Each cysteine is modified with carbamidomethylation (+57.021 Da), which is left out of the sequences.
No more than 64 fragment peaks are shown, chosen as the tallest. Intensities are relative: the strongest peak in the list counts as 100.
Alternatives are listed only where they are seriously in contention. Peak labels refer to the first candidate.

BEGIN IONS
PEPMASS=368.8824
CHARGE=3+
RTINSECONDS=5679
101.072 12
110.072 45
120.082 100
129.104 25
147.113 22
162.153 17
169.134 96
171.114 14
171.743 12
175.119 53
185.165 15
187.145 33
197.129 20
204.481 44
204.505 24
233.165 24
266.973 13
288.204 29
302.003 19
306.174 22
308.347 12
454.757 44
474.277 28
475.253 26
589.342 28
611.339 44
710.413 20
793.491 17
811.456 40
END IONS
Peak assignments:
110.072 → imm H
169.134 → a2
175.119 → y1
197.129 → b2
288.204 → y2
306.174 → y4^2
454.757 → y7^2
474.277 → y3
611.339 → y4
710.413 → y5
811.456 → y6
Peptide candidates:
  PVPTVHWLR | 99%
Elemental formula: C53H81N15O11; Error: +1.2 ppm; Share of listed intensity explained: 49%; Protein: Obscurin (OBSCN, Q5VST9); Residues: 5398-5406; Taxon: Homo sapiens; Precursor neutral mass: 1103.625 Da; Order not fixed by the main ion series: P1-V2

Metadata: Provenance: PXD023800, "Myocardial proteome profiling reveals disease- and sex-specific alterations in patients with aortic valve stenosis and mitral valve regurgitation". The sample derives from Homo sapiens. Experimental condition: run type: pooled QC; method: Q Exactive HF-X, label-free data-dependent acquisition, unfractionated. Enzyme used for proteolysis: trypsin. Ions fragmented via HCD.